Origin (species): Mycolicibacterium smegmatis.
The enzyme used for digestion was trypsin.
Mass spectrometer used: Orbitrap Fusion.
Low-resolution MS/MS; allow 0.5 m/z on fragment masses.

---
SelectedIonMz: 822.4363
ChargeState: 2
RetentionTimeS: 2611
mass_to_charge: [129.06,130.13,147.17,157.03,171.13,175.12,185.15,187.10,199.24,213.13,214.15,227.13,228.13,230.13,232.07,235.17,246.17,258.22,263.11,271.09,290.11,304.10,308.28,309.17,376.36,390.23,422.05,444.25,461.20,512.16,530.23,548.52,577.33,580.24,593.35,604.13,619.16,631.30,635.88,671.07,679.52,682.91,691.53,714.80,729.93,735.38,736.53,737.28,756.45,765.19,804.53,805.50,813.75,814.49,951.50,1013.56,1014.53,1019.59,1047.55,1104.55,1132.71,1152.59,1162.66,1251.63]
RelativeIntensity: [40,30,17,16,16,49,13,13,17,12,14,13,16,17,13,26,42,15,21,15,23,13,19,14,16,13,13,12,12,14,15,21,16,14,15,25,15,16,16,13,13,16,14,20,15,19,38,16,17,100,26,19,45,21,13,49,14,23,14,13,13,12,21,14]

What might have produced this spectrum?
DFIVRPYQIHEAR
Match probability: 0.99

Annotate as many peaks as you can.
| m/z | ion |
|---|---|
| 765.19 | y12^2 |
| 175.12 | y1 |
| 1013.56 | y8 |
| 813.75 | p-H2O^2 |
| 246.17 | y2 |
| 235.17 | a2 |
| 1019.59 | b8 |
| 263.11 | b2 |
| 735.38 | y6-H2O or b12^2 |
| 157.03 | y1-H2O |
| 228.13 | y2-H2O |
| 631.30 | b5 |
| 512.16 | y4 |
| 1251.63 | b10-H2O or y10-NH3 |
| 1014.53 | y8 13C |
| 1132.71 | b9 |
| 1152.59 | y9-NH3 |